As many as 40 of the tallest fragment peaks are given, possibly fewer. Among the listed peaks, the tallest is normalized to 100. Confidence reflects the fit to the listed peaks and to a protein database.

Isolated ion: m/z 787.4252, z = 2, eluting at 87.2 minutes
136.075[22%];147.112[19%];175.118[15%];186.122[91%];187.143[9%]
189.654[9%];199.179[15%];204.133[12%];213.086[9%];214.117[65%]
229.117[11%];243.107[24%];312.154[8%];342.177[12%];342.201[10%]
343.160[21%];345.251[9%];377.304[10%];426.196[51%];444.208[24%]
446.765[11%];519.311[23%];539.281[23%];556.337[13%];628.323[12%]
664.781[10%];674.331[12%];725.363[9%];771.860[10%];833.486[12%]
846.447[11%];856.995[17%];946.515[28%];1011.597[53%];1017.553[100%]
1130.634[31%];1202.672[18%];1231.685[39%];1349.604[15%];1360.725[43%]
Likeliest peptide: (cam)-GVETIANDVVSLATK
Estimated confidence: 70%
Identified fragments:
136.075[22%] "unassigned";147.112[19%] "y1";175.118[15%] "unassigned";186.122[91%] "a2";187.143[9%] "unassigned"
189.654[9%] "unassigned";199.179[15%] "unassigned";204.133[12%] "unassigned";213.086[9%] "unassigned";214.117[65%] "b2"
229.117[11%] "int VE";243.107[24%] "unassigned";312.154[8%] "unassigned";342.177[12%] "unassigned";342.201[10%] "unassigned"
343.160[21%] "b3";345.251[9%] "unassigned";377.304[10%] "unassigned";426.196[51%] "b4-H2O";444.208[24%] "b4"
446.765[11%] "unassigned";519.311[23%] "y5";539.281[23%] "b5-H2O";556.337[13%] "unassigned";628.323[12%] "b6"
664.781[10%] "unassigned";674.331[12%] "unassigned";725.363[9%] "unassigned";771.860[10%] "unassigned";833.486[12%] "unassigned"
846.447[11%] "unassigned";856.995[17%] "unassigned";946.515[28%] "y9";1011.597[53%] "unassigned";1017.553[100%] "y10"
1130.634[31%] "y11";1202.672[18%] "unassigned";1231.685[39%] "y12";1349.604[15%] "unassigned";1360.725[43%] "y13"

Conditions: Material from Homo sapiens was analysed. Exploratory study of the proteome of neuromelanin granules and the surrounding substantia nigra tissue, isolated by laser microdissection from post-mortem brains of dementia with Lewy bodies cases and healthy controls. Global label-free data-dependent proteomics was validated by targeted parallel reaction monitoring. The proteins underwent trypsin digestion. MS instrument: Orbitrap Fusion Lumos | fragmentation: HCD.